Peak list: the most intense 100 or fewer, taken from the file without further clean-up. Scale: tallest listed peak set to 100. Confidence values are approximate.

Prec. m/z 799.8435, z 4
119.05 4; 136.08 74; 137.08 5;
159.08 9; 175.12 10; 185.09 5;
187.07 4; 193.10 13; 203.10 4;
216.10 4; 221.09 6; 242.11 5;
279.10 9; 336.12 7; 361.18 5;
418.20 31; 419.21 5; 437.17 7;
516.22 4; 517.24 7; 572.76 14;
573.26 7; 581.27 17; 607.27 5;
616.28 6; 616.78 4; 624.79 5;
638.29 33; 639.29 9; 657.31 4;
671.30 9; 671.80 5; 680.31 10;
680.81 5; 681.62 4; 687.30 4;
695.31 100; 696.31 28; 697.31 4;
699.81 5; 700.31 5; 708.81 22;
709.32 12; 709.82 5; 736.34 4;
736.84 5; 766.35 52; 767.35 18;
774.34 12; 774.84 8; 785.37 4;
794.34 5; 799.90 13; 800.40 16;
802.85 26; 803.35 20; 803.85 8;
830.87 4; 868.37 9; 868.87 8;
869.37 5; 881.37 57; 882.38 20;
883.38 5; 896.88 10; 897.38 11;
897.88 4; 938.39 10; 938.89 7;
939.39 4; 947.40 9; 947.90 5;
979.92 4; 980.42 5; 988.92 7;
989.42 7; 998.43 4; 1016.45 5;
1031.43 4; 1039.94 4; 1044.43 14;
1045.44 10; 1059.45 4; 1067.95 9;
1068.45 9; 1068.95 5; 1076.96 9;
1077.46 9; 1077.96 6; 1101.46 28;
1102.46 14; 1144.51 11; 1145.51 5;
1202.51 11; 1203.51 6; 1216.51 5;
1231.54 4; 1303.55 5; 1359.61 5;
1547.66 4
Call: LPGHHDQSSGQSQGMGMGTTTGYDAGGYGGER [almost certain, 99%]
PTMs: none
Chemical formula: C129H194N42O50S2
Calculated monoisotopic mass: 3195.3370 Da
Precursor error: +2.5 ppm
Bonds covered: 23 of 31
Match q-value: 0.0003
Stretches of unproven order: L1-D6, S8-G10, G30-E31
Identified fragments: 175.12 y1; 361.18 y3; 418.20 y4; 581.27 y5; 638.29 y6; 695.31 y7; 766.35 y8; 881.37 y9; 1044.43 y10; 1101.46 y11; 1202.51 y12; 1303.55 y13; 657.31 b6; 785.37 b7; 1016.45 b10; 1144.51 b11; 572.76 b11^2; 1231.54 b12; 616.28 b12^2; 1359.61 b13; 680.31 b13^2; 708.81 b14^2; 1547.66 b15; 774.34 b15^2; 802.85 b16^2; 868.37 b17^2; 896.88 b18^2; 947.40 b19^2; 1076.96 b22^2; 607.27 b12-H2O^2; 671.30 b13-H2O^2; 699.81 b14-H2O^2; 700.31 b14-NH3^2; 794.34 b16-NH3^2; 938.39 b19-H2O^2; 988.92 b20-H2O^2; 1067.95 b22-H2O^2; 159.08 int(GT); 185.09 int(TT-H2O); 187.07 int(DA); 193.10 int(GY-CO); 203.10 int(TT); 216.10 int(QS); 221.09 int(GY); 279.10 int(YD); 336.12 int(GYD); 437.17 int(TGYD); 136.08 immonium Y; 137.08 immonium Y 13C; 419.21 y4 13C; 573.26 b11^2 13C; 616.78 b12^2 13C; 639.29 y6 13C; 671.80 b13-H2O^2 13C; 680.81 b13^2 13C; 696.31 y7 13C; 697.31 y7 13C2; 709.32 b14^2 13C; 709.82 b14^2 13C2; 767.35 y8 13C; 774.84 b15^2 13C; 803.35 b16^2 13C; 803.85 b16^2 13C2; 868.87 b17^2 13C; 869.37 b17^2 13C2; 882.38 y9 13C; 883.38 y9 13C2; 897.38 b18^2 13C; 897.88 b18^2 13C2; 938.89 b19-H2O^2 13C; 939.39 b19-H2O^2 13C2; 947.90 b19^2 13C; 989.42 b20-H2O^2 13C; 1045.44 y10 13C; 1068.45 b22-H2O^2 13C; 1068.95 b22-H2O^2 13C2; 1077.46 b22^2 13C; 1077.96 b22^2 13C2; 1102.46 y11 13C; 1145.51 b11 13C; 1203.51 y12 13C

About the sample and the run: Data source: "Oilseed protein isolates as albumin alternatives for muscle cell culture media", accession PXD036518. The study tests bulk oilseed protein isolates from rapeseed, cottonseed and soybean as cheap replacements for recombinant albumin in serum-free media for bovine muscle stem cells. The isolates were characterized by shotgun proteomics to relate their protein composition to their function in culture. The sample: organism: Brassica napus; material: rapeseed protein isolate; extract: alkaline extraction, acid precipitation, soluble at pH 7.2, ultrafiltration 3 kDa. Cleavage enzyme: trypsin. Fragmentation was carried out by HCD, with Orbitrap Exploris 480 as the instrument.